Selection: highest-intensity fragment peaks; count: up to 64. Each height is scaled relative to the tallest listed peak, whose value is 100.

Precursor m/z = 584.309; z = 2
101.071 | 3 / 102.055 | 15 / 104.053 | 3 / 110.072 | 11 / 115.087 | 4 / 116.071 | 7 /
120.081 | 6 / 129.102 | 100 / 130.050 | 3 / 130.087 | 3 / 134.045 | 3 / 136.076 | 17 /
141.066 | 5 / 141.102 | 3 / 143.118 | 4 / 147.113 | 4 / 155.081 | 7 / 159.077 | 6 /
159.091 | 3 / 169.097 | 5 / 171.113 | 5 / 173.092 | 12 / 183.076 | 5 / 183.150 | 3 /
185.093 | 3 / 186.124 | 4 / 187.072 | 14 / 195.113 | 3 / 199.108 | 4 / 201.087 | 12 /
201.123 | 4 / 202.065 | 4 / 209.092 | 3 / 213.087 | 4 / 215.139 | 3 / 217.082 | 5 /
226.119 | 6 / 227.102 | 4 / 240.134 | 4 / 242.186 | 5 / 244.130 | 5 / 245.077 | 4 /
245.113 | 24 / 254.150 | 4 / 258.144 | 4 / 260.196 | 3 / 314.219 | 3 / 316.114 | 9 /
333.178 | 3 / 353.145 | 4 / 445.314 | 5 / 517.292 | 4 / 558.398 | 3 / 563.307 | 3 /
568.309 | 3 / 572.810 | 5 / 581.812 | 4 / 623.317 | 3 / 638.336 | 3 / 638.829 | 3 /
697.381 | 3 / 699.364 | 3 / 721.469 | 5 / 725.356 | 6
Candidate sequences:
1. ADEMYLKGKL: 99%
Modified residues: none; Formula: C52H86N12O16S; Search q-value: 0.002; Residues the ladder does not order: A1-D2, K7-G8, K9-L10
What each peak is: imm(Y) = 136.076, imm(E) = 102.055, b2 = 187.072, b3 = 316.114, a2 = 159.077, y6 = 721.469, y4 = 445.314, y2-H2O = 242.186, y2 = 260.196, imm(M) = 104.053, y5 = 558.398

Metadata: The sample derives from Siniperca chuatsi. The peptides went into the measurement without being digested by a protease. For these measurements the instrument was Q Exactive HF and fragmentation was done by HCD.